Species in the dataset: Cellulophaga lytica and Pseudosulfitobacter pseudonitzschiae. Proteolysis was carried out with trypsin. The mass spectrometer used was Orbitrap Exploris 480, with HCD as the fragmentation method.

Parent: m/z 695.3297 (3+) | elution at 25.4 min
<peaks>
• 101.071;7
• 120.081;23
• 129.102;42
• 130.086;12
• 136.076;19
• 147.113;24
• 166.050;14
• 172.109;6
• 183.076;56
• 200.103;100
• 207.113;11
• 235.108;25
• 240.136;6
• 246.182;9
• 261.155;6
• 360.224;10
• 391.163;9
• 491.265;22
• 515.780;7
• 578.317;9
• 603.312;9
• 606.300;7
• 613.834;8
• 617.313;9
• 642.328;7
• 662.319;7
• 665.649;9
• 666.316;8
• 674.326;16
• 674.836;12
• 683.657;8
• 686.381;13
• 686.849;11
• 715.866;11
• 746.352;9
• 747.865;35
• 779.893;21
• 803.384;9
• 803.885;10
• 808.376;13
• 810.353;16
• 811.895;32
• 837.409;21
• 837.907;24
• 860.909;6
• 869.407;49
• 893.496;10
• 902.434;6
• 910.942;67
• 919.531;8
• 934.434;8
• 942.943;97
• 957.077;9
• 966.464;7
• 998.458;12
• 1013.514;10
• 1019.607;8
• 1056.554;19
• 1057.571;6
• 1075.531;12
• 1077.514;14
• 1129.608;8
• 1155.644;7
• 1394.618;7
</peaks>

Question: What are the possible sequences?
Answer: AQFDQFNRPAVGM(ox)DMNVK - confident

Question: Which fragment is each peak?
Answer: y1 at 147.113, y2 at 246.182, y3 at 360.224, y4 at 491.265, y5 at 606.300, y7 at 810.353, y10 at 1077.514, y11++ at 617.313, y12++ at 674.326, y13++ at 747.865, y14++ at 811.895, y15++ at 869.407, y16++ at 942.943, b2 at 200.103, y1-H2O at 129.102, y1-NH3 at 130.086, y7-CH4SO at 746.352, y10-CH4SO at 1013.514, y12-CH4SO++ at 642.328, y13-CH4SO++ at 715.866, y14-CH4SO++ at 779.893, y14-NH3++ at 803.384, y15-CH4SO++ at 837.409, y16-CH4SO++ at 910.942, y16-NH3++ at 934.434, y17-NH3++ at 998.458, b2-NH3 at 183.076, a2 at 172.109, int QFD at 391.163, Imm-Q at 101.071, Imm-F at 120.081, y14-NH3++ M+1 at 803.885, y15-CH4SO++ M+1 at 837.907

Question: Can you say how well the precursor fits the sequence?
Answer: m/z (calc) = 695.3278; error = +2.8 ppm.

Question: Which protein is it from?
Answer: Multifunctional fusion protein (secD, F0RGC4, Cellulophaga lytica), residues 393 to 410.

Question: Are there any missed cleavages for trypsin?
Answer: Zero missed sites.

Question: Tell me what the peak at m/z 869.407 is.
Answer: The peak at m/z 869.407 comes from y15++, that is, the last 15 residues (DQFNRPAVGMDMNVK), charge 2+.